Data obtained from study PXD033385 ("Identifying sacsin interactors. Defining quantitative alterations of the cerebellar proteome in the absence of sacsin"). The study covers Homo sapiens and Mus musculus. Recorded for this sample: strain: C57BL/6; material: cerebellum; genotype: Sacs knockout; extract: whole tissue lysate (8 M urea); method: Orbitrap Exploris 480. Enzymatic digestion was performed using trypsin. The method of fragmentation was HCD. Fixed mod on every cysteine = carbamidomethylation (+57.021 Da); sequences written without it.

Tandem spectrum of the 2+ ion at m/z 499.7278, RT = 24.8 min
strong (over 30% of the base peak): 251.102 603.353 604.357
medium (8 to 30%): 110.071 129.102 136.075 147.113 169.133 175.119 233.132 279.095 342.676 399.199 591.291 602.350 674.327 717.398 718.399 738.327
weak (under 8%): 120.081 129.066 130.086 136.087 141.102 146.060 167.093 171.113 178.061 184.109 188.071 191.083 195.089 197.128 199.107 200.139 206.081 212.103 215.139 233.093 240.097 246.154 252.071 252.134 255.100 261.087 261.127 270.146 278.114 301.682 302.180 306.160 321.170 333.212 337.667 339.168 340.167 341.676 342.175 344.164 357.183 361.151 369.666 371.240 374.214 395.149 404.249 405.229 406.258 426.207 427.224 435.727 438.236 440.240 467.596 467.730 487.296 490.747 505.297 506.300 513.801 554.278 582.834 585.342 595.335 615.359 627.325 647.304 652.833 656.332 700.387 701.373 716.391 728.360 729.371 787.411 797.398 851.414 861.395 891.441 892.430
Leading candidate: M[+15.9949]LM[+15.9949]GEVMR
ID confidence: 0.90
Next best: none
Calculated monoisotopic mass: 997.4395 Da
Explained intensity: 17%
Bonds covered: 6 of 7
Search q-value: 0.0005
Precursor neutral mass: 997.441 Da
Order taken from the database: G4-E5
Assigned peaks:
175.119 y1
197.128 b2-64
233.132 a2
261.127 b2
306.160 y2
337.667 y6-64^2+
344.164 b3-64
361.151 y6-17^2+
369.666 y6^2+
405.229 y3
426.207 y7^2+
467.730 precursor-64^2+
591.291 y5
674.327 y6-64
738.327 y6
787.411 y7-64
851.414 y7